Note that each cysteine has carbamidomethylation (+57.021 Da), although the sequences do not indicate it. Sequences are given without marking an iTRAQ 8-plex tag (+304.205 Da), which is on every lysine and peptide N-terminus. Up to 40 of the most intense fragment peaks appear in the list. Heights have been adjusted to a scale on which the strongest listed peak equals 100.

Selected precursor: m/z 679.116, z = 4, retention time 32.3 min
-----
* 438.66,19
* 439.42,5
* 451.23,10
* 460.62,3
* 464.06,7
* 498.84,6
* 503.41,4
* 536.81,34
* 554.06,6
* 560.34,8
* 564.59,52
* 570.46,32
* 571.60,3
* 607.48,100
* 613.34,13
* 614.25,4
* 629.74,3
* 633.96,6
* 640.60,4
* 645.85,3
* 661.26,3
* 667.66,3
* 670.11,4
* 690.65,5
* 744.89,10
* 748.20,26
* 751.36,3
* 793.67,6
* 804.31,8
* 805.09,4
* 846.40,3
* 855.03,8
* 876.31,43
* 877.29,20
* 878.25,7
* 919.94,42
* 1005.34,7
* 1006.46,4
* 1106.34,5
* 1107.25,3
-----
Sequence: KPEGVFLDITEPDSIECR
Estimated probability: 90%
Modified residues: only the fixed ones
Monoisotopic mass: 2712.4254 Da
Bond coverage: 8 of 17
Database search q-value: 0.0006
Annotated peaks:
-----
* 438.66,19 (y(7)++)
* 439.42,5 (?)
* 451.23,10 (?)
* 460.62,3 (?)
* 464.06,7 (y(3)+)
* 498.84,6 (?)
* 503.41,4 (?)
* 536.81,34 (?)
* 554.06,6 (?)
* 560.34,8 (b(5)++)
* 564.59,52 (?)
* 570.46,32 (?)
* 571.60,3 (?)
* 607.48,100 (?)
* 613.34,13 (?)
* 614.25,4 (?)
* 629.74,3 (?)
* 633.96,6 (b(6)++)
* 640.60,4 (?)
* 645.85,3 (?)
* 661.26,3 (?)
* 667.66,3 (y(11)++)
* 670.11,4 (?)
* 690.65,5 (?)
* 744.89,10 (?)
* 748.20,26 (b(8)++)
* 751.36,3 (?)
* 793.67,6 (?)
* 804.31,8 (b(9)++)
* 805.09,4 (?)
* 846.40,3 (?)
* 855.03,8 (b(10)++)
* 876.31,43 (y(7)+)
* 877.29,20 (y(7)+ iso1)
* 878.25,7 (?)
* 919.94,42 (b(11)++)
* 1005.34,7 (y(8)+)
* 1006.46,4 (y(8)+ iso1)
* 1106.34,5 (y(9)+)
* 1107.25,3 (y(9)+ iso1)
-----

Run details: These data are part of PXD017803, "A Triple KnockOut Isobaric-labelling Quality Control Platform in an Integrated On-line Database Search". The sample derives from Saccharomyces cerevisiae. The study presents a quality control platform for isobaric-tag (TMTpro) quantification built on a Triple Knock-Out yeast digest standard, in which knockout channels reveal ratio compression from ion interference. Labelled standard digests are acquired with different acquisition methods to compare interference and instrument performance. Yeast digests labelled with TMTpro following the SL-TMT protocol; analysed on Orbitrap Fusion/Fusion Lumos by real-time search SPS-MS3 or high-resolution MS2. The digestion used trypsin. Fragmentation was done with CID. Fragment tolerance: 0.5 m/z.